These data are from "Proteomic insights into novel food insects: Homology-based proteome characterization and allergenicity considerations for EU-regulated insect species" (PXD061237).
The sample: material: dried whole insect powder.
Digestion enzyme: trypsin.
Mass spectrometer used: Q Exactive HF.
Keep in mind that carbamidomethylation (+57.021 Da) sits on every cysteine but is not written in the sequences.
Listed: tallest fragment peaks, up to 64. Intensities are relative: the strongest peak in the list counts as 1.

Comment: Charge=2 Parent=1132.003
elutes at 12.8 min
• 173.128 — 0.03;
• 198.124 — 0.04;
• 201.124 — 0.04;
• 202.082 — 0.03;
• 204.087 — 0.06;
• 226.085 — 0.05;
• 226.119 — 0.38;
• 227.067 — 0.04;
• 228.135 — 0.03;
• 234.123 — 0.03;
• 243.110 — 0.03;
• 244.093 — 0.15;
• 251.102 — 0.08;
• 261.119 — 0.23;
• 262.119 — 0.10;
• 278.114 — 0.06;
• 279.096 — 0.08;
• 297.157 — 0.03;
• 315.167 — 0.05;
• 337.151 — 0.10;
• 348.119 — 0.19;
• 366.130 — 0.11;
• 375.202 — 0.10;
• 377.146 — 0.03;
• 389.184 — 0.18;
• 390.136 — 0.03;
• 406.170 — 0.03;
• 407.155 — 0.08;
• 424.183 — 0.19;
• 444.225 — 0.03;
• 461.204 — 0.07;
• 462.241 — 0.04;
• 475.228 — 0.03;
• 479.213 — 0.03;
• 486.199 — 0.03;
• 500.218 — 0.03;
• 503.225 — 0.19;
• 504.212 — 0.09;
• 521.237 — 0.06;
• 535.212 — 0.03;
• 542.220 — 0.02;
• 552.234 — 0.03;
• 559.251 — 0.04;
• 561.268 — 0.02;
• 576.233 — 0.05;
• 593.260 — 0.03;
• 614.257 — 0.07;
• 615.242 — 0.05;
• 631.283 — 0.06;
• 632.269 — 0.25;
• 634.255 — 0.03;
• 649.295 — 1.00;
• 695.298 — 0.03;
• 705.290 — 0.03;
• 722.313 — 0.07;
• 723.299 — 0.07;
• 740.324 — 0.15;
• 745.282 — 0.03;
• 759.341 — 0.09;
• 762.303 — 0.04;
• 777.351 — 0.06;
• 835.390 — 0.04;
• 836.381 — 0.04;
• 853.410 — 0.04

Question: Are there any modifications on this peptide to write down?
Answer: No, nothing to report.

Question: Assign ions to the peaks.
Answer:
mz,ion
261.119,y2 +NQ
424.183,y3 +Y
649.295,y5 +PQ
777.351,y6 +Q
279.096,b2 +DY
366.130,b3 +S
479.213,b4 +I
593.260,b5 +N
740.324,b6 +F
853.410,b7 +I
243.110,y2-H2O
244.093,y2-NH3
406.170,y3-H2O
407.155,y3-NH3
535.212,y4-NH3
632.269,y5-NH3
348.119,b3-H2O
461.204,b4-H2O
576.233,b5-NH3
722.313,b6-H2O
723.299,b6-NH3
835.390,b7-H2O
836.381,b7-NH3
251.102,a2
173.128,int SI-CO
198.124,int QP-CO
201.124,int SI
226.119,int QP
228.135,int IN
234.123,int NF-CO
262.119,int NF
278.114,int YN
297.157,int SIN-H2O
315.167,int SIN
375.202,int INF
389.184,int PQY
503.225,int PQYN

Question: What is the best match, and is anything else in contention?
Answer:
1. DYSINFIADENGFQPQYNQ | 99%